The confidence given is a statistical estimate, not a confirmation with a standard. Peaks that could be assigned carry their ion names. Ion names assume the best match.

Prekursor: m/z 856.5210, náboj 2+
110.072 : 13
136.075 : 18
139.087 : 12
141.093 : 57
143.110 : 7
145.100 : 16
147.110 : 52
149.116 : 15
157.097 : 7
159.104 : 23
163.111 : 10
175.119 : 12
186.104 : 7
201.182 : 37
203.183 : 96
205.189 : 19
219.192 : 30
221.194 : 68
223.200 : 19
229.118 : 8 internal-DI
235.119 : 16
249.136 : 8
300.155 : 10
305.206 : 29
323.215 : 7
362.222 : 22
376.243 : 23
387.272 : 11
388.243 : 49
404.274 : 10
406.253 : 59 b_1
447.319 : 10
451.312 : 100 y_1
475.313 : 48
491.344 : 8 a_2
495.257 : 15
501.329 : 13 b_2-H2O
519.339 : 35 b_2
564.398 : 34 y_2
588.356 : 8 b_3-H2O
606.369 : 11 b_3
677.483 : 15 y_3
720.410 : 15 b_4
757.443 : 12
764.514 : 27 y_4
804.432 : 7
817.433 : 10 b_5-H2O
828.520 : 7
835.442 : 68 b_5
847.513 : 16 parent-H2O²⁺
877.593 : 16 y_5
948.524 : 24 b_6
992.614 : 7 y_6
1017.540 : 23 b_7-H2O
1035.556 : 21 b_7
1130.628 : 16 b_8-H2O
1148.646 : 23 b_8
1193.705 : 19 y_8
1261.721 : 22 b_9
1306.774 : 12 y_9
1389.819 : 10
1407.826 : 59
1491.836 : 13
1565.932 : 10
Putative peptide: [iTRAQ8plex]-TISNDISLLK[iTRAQ8plex] (50%) or [iTRAQ8plex]-TLSNDISLLK[iTRAQ8plex] (50%)
Measured neutral mass: 1711.027 Da

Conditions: The sample was sourced from Penaeus vannamei. Experimental condition: material: hepatopancreas; treatment: white spot syndrome virus infection; time: 12 h post infection. Peptides were produced with trypsin as the protease. The instrument was Q Exactive HF.